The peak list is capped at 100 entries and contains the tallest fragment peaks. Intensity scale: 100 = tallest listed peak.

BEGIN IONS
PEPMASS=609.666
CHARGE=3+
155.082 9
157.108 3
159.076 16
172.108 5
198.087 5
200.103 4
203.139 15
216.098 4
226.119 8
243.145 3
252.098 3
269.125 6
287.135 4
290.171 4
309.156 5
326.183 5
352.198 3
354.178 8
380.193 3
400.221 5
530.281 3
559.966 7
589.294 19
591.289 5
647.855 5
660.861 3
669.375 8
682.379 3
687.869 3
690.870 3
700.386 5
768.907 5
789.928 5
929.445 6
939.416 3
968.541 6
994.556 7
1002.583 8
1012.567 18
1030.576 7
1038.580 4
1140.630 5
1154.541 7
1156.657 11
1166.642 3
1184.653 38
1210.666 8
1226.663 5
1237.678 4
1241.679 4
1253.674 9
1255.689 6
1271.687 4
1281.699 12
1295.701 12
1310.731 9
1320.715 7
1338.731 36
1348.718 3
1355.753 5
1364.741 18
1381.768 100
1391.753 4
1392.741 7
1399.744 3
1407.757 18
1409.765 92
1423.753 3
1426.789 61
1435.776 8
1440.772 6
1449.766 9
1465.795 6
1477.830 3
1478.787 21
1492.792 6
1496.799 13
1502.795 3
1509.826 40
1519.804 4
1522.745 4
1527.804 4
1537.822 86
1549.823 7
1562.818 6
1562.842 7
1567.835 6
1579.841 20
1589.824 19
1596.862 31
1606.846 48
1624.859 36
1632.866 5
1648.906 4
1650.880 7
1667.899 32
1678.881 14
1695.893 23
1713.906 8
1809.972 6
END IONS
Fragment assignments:
m/z 1381.77: a15
m/z 1409.77: b15
m/z 1537.82: b16
m/z 1606.85: b17-H2O
m/z 1509.83: a16
m/z 1184.65: b12
m/z 1338.73: b14
m/z 1624.86: b17
m/z 1667.90: a18
m/z 1596.86: a17
m/z 1695.89: b18
m/z 1012.57: b10-H2O
m/z 203.14: y2
m/z 1281.70: b13
m/z 1156.66: a12
m/z 1310.73: a14
m/z 354.18: int(PGAQ)
m/z 226.12: int(PGA)
m/z 1002.58: a10
m/z 1392.74: b15-NH3
m/z 1320.72: b14-H2O
m/z 1030.58: b10
m/z 269.13: int(AQS-H2O)
m/z 309.16: int(PGPG)
m/z 198.09: int(TGG-H2O)
m/z 700.39: b7
m/z 400.22: y4-H2O
m/z 1519.80: b16-H2O
m/z 290.17: y3
m/z 1391.75: b15-H2O
m/z 216.10: int(TGG)
m/z 287.14: int(AQS)
m/z 380.19: int(PGPGA)
m/z 682.38: b7-H2O
m/z 1166.64: b12-H2O
m/z 660.86: b14-H2O(2+)
First choice: RATGGTRTKTPGPGAQSAL, probability 0.99
Modifications: none | Formula: C75H131N27O26 | Monoisotopic mass: 1825.9759 Da | Bonds covered: 9 of 18 | Organism: Caenorhabditis elegans | Observed mass: 1825.976 Da | Residues whose order the peaks leave open: R1-R7, T8-T10, P11-G12

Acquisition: Derived from Caenorhabditis elegans. Conditions of this sample: strain: syp-4::ha(ie29); gfp::cosa-1(meIs8); genotype: HA-tagged SYP-4, GFP-tagged COSA-1; material: meiotic nuclei from germline; time: young adult (48 hours after L1); medium: peptone-enriched nematode growth medium with E. coli OP50; treatment: bait: anti-HA antibody (SYP-4::HA); extract: anti-HA immunoprecipitation, in-gel digestion. Protein digestion was performed with chymotrypsin.